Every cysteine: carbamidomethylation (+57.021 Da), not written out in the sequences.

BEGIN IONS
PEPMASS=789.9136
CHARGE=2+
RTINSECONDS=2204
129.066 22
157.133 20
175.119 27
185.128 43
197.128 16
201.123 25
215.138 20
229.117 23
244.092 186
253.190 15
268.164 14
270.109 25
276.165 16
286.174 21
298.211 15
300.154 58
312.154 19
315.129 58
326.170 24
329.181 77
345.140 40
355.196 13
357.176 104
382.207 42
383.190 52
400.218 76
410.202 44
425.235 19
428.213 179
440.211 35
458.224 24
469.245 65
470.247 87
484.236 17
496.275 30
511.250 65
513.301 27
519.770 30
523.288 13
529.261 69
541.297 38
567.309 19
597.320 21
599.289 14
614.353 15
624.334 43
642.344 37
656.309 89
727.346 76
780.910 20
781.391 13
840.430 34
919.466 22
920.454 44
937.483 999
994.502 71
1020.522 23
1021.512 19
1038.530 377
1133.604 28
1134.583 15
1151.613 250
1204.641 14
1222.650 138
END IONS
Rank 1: GADLALTPLAGEGHTR (secure)
Mods: none
Calculated monoisotopic mass: 1577.8162 Da
Explained intensity: 86%
Backbone bonds with an ion: 13 of 15
Residues the ladder does not order: G1-A2, G13-H14
Fragment ions:
m/z 129.066: b2+
m/z 157.133: internal-LA-CO
m/z 175.119: y1+
m/z 185.128: internal-LA
m/z 197.128: internal-LT-H2O
m/z 201.123: internal-DL-CO
m/z 215.138: internal-LT
m/z 229.117: internal-DL
m/z 244.092: b3+
m/z 268.164: internal-ALT-H2O
m/z 276.165: y2+
m/z 286.174: internal-ALT
m/z 298.211: internal-LAL
m/z 300.154: internal-ADL
m/z 315.129: internal-AGEG
m/z 329.181: a4+
m/z 357.176: b4+
m/z 400.218: a5+
m/z 410.202: b5-H2O+
m/z 428.213: b5+
m/z 469.245: y9++
m/z 470.247: y4+
m/z 513.301: a6+
m/z 519.770: y10++
m/z 523.288: b6-H2O+
m/z 541.297: b6+
m/z 567.309: y11-H2O++
m/z 599.289: y5+
m/z 614.353: a7+
m/z 624.334: b7-H2O+
m/z 642.344: b7+
m/z 656.309: y6+
m/z 727.346: y7+
m/z 780.910: prec-H2O++
m/z 840.430: y8+
m/z 919.466: y9-H2O+
m/z 920.454: y9-NH3+
m/z 937.483: y9+
m/z 1020.522: y10-H2O+
m/z 1021.512: y10-NH3+
m/z 1038.530: y10+
m/z 1133.604: y11-H2O+
m/z 1134.583: y11-NH3+
m/z 1151.613: y11+
m/z 1204.641: y12-H2O+
m/z 1222.650: y12+

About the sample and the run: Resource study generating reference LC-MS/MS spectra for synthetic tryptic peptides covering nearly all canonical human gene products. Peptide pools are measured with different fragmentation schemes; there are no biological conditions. Sample details: run type: standard. MS2 fragmentation method: HCD. No biological sample was used; the peptides were synthesised.